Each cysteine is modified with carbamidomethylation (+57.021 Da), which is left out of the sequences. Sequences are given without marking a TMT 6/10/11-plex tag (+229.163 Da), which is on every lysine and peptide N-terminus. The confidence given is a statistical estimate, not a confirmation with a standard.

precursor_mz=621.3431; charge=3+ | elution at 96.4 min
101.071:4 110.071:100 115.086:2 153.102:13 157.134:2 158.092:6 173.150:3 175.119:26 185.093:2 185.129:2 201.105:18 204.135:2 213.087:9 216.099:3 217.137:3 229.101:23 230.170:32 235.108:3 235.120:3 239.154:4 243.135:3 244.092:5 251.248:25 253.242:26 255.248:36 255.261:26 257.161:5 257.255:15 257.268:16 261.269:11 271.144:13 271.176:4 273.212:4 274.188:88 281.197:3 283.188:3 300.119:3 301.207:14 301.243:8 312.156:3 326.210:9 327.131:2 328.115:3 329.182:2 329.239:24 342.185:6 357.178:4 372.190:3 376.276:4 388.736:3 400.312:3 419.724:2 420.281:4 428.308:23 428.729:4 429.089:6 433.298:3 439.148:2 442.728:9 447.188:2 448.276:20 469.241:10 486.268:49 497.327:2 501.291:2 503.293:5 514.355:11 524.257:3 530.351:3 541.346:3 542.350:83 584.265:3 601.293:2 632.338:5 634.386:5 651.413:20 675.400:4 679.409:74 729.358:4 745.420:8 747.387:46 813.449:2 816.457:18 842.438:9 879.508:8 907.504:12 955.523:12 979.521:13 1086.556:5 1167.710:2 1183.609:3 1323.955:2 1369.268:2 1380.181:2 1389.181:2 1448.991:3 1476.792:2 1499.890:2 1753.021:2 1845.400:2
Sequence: VVNHPMLLQDPDVR
Assignment confidence: firm, 99%
Modified residues: only the fixed ones
Theoretical neutral mass: 1861.0083 Da
Share of listed intensity explained: 61%
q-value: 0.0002
Protein match: Sorting nexin-1 (A0A3Q2CTD2)
Location: 466-479
Measured neutral mass: 1861.007 Da
Explained peaks: imm Q 101.071, imm H 110.071, y1-NH3+ 158.092, y1+ 175.119, internal-DP-CO 185.093, internal-PM-CO 201.105, internal-DP 213.087, internal-QD-CO 216.099, internal-PM 229.101, cleaved tag 230.170, internal-HP 235.120, internal-QD 244.092, y2-NH3+ 257.161, y2+ 274.188, a1+ 301.243, internal-PDV 312.156, internal-DPD 328.115, b1+ 329.239, internal-PML 342.185, internal-LQD 357.178, y3-NH3+ 372.190, b5++ 388.736, a2+ 400.312, b2+ 428.308, y4-NH3+ 469.241, y4+ 486.268, a3+ 514.355, b3+ 542.350, y5-NH3+ 584.265, y5+ 601.293, a4+ 651.413, b4+ 679.409, y6+ 729.358, y7+ 842.438, a6+ 879.508, b6+ 907.504, y8+ 955.523, y9+ 1086.556, y10+ 1183.609
Likely also present: AFPSDHYAIESQIR (3+), giving b2+ 448.276, y4+ 503.293, y5+ 632.338, y6+ 745.420, b5+ 747.387, y7+ 816.457, y8+ 979.521

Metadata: Derived from Cyprinodon variegatus. Sample conditions: run type: fraction series; material: liver; sex: male; TMT mix: 5 ethinyl estradiol 100 ng/L pools and 5 solvent control (DMSO) pools; time: 7 days exposure. Protease: trypsin. The instrument used was LTQ Orbitrap Elite.